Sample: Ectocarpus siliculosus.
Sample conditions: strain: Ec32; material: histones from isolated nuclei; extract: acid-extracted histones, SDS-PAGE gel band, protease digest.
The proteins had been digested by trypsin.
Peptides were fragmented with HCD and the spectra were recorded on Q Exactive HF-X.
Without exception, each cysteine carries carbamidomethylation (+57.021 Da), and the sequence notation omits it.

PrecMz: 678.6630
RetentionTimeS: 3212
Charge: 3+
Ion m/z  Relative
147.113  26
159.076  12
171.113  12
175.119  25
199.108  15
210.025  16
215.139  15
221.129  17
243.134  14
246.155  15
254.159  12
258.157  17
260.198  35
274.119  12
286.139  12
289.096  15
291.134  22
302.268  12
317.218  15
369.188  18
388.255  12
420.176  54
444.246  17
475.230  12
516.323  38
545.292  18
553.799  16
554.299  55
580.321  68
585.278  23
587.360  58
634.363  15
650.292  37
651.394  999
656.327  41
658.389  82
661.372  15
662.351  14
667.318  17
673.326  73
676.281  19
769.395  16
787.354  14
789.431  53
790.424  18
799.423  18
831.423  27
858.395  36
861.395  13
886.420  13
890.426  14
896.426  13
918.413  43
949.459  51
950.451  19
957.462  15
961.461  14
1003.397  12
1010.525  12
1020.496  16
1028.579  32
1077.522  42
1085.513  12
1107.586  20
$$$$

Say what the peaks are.
y1 +K: 147.11
y2 +L: 260.20
y3 +G: 317.22
y4 +A: 388.26
y6 +GA: 516.32
y7 +A: 587.36
y8 +A: 658.39
y9 +M: 789.43
y10 +C: 949.46
y10(2+): 475.23
y11 +A: 1020.50
y12 +G: 1077.52
b8: 787.35
b9 +A: 858.40
b10 +V: 957.46
b12 +GA: 1085.51
int(DAV): 286.14
int(GAC): 289.10

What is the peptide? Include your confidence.
GKDDAVNSAVGACMAAGAAGLK
Assignment confidence: 99%
Close rivals: n/a

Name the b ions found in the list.
b8, b9, b10 and b12.

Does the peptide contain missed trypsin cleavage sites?
n = 1; after K2.

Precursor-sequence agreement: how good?
The computed m/z is 678.6629; the error is therefore +0.1 ppm.

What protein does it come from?
Mitochondrial import inner membrane translocase subunit TIM22 (TIM22, D7FZK2), residues 89 to 110.